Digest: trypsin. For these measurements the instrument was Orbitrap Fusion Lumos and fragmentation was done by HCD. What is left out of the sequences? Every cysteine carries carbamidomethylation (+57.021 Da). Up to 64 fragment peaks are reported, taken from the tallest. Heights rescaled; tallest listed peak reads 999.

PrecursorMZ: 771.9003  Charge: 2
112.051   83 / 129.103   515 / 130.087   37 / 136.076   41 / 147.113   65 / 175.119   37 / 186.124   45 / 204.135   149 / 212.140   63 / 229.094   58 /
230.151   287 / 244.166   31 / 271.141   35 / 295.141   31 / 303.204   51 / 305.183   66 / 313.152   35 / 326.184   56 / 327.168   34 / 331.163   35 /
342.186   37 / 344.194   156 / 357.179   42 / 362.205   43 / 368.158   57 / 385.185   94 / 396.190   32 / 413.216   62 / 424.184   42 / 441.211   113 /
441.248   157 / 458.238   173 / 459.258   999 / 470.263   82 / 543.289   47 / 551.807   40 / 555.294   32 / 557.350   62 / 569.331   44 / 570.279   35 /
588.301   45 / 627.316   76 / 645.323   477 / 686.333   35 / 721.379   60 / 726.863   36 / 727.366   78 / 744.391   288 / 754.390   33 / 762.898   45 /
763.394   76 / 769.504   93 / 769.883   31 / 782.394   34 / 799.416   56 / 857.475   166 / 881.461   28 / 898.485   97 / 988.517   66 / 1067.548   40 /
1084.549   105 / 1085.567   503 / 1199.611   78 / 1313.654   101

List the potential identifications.
TKNNPMLVGEPGTGK
P(correct): 99%

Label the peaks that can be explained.
- y1, 147.113
- y2, 204.135
- y3, 305.183
- y4, 362.205
- y5, 459.258
- y6, 588.301
- y7, 645.323
- y8, 744.391
- y9, 857.475
- y10, 988.517
- y11, 1085.567
- y11++, 543.289
- y12, 1199.611
- y13, 1313.654
- y14++, 721.379
- b2, 230.151
- b3, 344.194
- b4, 458.238
- b5, 555.294
- b6, 686.333
- b7, 799.416
- b8, 898.485
- b10, 1084.549
- y1-H2O, 129.103
- y1-NH3, 130.087
- y2-H2O, 186.124
- y5-H2O, 441.248
- y7-H2O, 627.316
- y8-NH3, 727.366
- b2-H2O, 212.140
- b3-H2O, 326.184
- b3-NH3, 327.168
- b4-NH3, 441.211
- b7-NH3, 782.394
- b8-NH3, 881.461
- precursor-H2O++, 762.898
- precursor-NH3++, 763.394
- internal NN, 229.094
- internal PGTG, 313.152
- internal PML, 342.186

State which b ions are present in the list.
b2, b3, b4, b5, b6, b7, b8 and b10.

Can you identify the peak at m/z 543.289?
m/z 543.289: y11++, the last 11 residues (PMLVGEPGTGK), charge 2+.